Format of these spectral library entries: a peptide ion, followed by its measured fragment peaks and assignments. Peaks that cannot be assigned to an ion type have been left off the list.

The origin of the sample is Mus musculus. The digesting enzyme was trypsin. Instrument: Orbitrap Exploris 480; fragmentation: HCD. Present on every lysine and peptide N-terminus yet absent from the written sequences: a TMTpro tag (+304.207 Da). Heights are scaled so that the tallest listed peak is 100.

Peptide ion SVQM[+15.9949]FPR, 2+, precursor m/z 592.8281
120.081 [11] (F immonium)
158.093 [5] (y1-NH3)
175.120 [15] (y1)
255.147 [25] (y2-NH3)
272.174 [11] (y2)
305.216 [5] (cleaved tag)
392.248 [10] (b1)
402.216 [6] (y3-NH3)
419.243 [8] (y3)
463.323 [7] (a2)
491.318 [13] (b2)
502.281 [4] (y4-CH4SO)
560.829 [100] (precursor-CH4SO++)
619.378 [19] (b3)
702.416 [12] (b4-CH4SO)
766.415 [6] (b4)
849.484 [6] (b5-CH4SO)
992.525 [5] (b6-H2O)
P(correct): 99%

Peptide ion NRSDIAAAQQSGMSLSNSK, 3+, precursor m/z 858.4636
305.216 [33] (cleaved tag)
389.216 [29] (b4++)
451.322 [55] (y1)
516.796 [20] (b7++)
517.297 [20] (b7++ isotope)
538.355 [100] (y2)
552.314 [40] (b8++)
616.344 [62] (b9++)
680.373 [67] (b10++)
743.396 [47] (b12-H2O++)
752.399 [68] (b12++)
760.393 [15] (b4-NH3)
777.421 [37] (b4)
817.918 [18] (b13++)
852.432 [24] (b14-H2O++)
852.789 [16] (precursor-NH3+++)
861.437 [26] (b14++)
961.547 [19] (b6)
1004.588 [27] (a7)
1015.559 [14] (b7-NH3)
1032.581 [26] (b7)
1075.625 [21] (a8)
1103.621 [24] (b8)
1203.687 [25] (a9)
1231.680 [31] (b9)
P(correct): 99%

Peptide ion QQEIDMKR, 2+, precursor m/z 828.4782
158.093 [7] (y1-NH3)
175.120 [92] (y1)
305.216 [15] (cleaved tag)
405.280 [6] (a1)
433.275 [22] (b1)
561.335 [9] (b2)
607.426 [7] (y2)
690.378 [18] (b3)
721.440 [12] (y3-NH3)
738.466 [100] (y3)
803.464 [7] (b4)
819.966 [39] (precursor-NH3++)
836.468 [9] (y4-NH3)
853.495 [11] (y4)
918.492 [39] (b5)
966.579 [17] (y5)
1095.620 [9] (y6)
1206.660 [7] (y7-NH3)
1223.683 [15] (y7)
P(correct): 99%

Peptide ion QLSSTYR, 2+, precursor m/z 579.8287
136.076 [53] (Y immonium)
157.109 [5] (y1-H2O)
158.093 [25] (y1-NH3)
175.120 [100] (y1)
305.216 [17] (cleaved tag)
321.158 [27] (y2-NH3)
338.184 [18] (y2)
405.279 [7] (a1)
433.275 [49] (b1)
439.233 [7] (y3)
526.265 [11] (y4)
546.361 [25] (b2)
570.824 [10] (precursor-H2O++)
613.298 [17] (y5)
633.393 [19] (b3)
702.415 [19] (b4-H2O)
720.426 [22] (b4)
726.382 [27] (y6)
793.479 [8] (a5)
803.463 [15] (b5-H2O)
821.475 [24] (b5)
P(correct): 99%

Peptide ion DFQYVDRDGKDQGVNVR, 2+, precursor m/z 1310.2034
175.120 [26] (y1)
274.189 [4] (y2)
371.206 [6] (y3-NH3)
388.233 [3] (y3)
420.244 [9] (b1)
544.324 [7] (y5)
567.313 [5] (b2)
638.873 [3] (y9++)
655.355 [9] (y6-NH3)
672.383 [100] (y6)
695.374 [7] (b3)
765.925 [5] (y11-NH3++)
770.386 [4] (y7-NH3)
774.438 [33] (y11++)
787.412 [4] (y7)
858.436 [7] (b4)
957.506 [5] (b5)
963.019 [5] (y14++)
974.513 [8] (b11++)
1072.535 [24] (b6)
1091.577 [6] (y16-H2O++)
1092.073 [14] (y16-NH3++)
1100.583 [66] (y16++)
1116.592 [3] (b14++)
1173.613 [4] (b15++)
1223.141 [5] (b16++)
1228.638 [5] (b7)
1258.725 [3] (y9-H2O)
1259.713 [6] (y9-NH3)
1276.739 [58] (y9)
1301.197 [33] (precursor-H2O++)
1301.693 [74] (precursor-NH3++)
1326.638 [5] (b8-NH3)
1343.665 [41] (b8)
1374.742 [3] (y10-NH3)
1391.765 [9] (y10)
1530.846 [8] (y11-NH3)
1547.872 [9] (y11)
1930.996 [5] (b11-NH3)
1948.019 [35] (b11)
P(correct): 99%